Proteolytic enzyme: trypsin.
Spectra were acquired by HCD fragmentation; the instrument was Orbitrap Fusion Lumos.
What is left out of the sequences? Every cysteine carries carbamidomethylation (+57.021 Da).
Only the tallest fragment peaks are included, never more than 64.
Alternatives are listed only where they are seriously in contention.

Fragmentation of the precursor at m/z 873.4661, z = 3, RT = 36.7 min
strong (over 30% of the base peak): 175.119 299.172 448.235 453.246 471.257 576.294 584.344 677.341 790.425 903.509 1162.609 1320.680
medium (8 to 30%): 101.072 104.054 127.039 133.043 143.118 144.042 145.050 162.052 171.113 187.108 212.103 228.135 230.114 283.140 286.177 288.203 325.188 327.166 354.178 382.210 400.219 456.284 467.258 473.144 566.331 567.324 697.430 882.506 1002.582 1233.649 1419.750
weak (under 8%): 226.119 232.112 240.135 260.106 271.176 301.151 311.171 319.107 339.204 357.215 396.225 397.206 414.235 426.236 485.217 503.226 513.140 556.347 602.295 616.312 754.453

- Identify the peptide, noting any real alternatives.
  * AVQTAILGGAMSVVSACVLLTQCLR 99%

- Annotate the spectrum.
  101.072,imm(Q)
104.054,imm(M)
133.043,imm(C(cam))
143.118,a2
171.113,b2
175.119,y1
187.108,internal SV
212.103,internal QT-H2O
228.135,internal VQ
230.114,internal QT
232.112,internal CV-CO
260.106,internal CV
271.176,a3
283.140,internal QTA-H2O
286.177,internal TAI
288.203,y2
299.172,b3
301.151,internal QTA
319.107,internal SAC
357.215,internal VVSA
382.210,b4-H2O
400.219,b4
414.235,internal QTAI
448.235,y3
453.246,b5-H2O
456.284,internal LLTQ
471.257,b5
503.226,internal LTQC
556.347,a6
566.331,b6-H2O
576.294,y4
584.344,b6
677.341,y5
697.430,b7
754.453,b8
790.425,y6
882.506,b10
903.509,y7
1002.582,y8
1162.609,y9
1233.649,y10
1320.680,y11
1419.750,y12

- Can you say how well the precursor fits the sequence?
  The calculated value is m/z 873.4657, and the resulting error is +0.4 ppm.